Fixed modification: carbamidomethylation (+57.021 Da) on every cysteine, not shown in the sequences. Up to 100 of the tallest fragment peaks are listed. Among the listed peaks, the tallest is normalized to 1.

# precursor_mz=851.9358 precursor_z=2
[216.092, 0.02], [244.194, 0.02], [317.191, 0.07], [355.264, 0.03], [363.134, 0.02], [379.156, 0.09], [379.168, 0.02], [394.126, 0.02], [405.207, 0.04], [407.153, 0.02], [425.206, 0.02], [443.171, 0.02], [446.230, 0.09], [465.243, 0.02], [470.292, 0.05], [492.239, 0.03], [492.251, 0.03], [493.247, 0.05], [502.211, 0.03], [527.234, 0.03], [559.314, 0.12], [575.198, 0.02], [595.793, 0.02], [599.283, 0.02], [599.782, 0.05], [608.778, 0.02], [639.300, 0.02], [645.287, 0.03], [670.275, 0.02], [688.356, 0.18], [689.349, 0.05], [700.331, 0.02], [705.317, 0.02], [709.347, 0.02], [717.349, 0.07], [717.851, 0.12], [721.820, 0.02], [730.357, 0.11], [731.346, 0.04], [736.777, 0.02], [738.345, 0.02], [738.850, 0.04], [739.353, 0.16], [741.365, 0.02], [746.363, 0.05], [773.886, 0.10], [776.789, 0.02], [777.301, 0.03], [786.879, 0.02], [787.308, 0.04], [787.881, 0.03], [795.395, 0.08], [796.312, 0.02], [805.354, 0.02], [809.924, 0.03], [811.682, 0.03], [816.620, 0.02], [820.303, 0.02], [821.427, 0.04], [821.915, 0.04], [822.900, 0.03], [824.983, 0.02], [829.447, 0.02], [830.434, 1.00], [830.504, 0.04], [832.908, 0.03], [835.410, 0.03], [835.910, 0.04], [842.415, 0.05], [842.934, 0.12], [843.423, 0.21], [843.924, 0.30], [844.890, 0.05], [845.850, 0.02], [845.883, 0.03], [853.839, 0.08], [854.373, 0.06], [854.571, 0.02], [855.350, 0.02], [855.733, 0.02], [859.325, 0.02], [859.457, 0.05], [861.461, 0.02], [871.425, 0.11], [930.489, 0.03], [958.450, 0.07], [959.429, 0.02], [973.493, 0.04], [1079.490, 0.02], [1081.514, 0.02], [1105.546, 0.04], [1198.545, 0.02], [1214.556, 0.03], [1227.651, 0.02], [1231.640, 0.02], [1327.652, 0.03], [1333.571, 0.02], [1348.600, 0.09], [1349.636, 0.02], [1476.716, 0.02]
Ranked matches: {"ILKDEMNK(carb)EIEAAR": "90%"}
Molecular formula: C71H123N21O25S; Theoretical neutral mass: 1701.8720 Da; Precursor error: -8.8 ppm; Intensity explained: 29%; Bond coverage: 10 of 13; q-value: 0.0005; Order taken from the database: E5-M6, A12-R14
Annotation:
- 317.191: y3
- 355.264: b3
- 446.230: y4
- 470.292: b4
- 559.314: y5
- 608.778: y10-NH3^2+
- 688.356: y6
- 738.850: y12^2+
- 786.879: y13-NH3^2+
- 795.395: y13^2+
- 842.415: y7-NH3
- 842.934: parent-H2O^2+
- 843.423: parent-NH3^2+
- 843.924: parent-NH3^2+ isotope
- 859.457: y7
- 973.493: y8
- 1348.600: y11
- 1476.716: y12

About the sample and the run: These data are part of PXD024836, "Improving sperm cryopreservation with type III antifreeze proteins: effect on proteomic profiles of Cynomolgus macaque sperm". Proteins were cut into peptides with trypsin. The spectra were recorded on timsTOF Pro.